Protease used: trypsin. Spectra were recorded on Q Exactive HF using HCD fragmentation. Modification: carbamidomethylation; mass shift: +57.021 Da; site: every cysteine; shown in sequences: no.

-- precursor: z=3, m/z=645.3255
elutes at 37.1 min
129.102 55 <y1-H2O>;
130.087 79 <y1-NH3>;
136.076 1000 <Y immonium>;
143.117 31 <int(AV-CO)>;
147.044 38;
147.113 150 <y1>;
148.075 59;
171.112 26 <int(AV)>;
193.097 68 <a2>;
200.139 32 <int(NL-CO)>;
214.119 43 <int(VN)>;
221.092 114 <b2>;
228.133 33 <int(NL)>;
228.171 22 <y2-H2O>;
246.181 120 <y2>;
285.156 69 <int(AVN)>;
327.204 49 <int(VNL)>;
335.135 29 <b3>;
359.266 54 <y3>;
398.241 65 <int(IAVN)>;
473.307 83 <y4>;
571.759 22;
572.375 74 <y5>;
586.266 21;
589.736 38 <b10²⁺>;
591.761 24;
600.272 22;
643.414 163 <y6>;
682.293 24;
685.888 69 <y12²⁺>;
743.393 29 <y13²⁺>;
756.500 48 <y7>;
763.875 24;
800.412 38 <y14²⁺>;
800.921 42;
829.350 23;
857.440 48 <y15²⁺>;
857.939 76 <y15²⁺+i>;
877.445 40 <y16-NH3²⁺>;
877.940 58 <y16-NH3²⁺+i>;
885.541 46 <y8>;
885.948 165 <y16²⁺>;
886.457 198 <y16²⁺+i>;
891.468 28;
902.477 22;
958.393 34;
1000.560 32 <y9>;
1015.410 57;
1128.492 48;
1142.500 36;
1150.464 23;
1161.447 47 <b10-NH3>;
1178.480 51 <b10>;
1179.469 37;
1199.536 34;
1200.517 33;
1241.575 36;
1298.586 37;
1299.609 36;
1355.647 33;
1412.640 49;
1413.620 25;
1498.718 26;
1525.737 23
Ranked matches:
1. YGNNDDRVDEIAVNLVK (near certain)
PTMs: none; Calculated monoisotopic mass: 1932.9541 Da; Mass error: +0.3 ppm; Bonds covered: 14 of 16; Precursor neutral mass: 1932.955 Da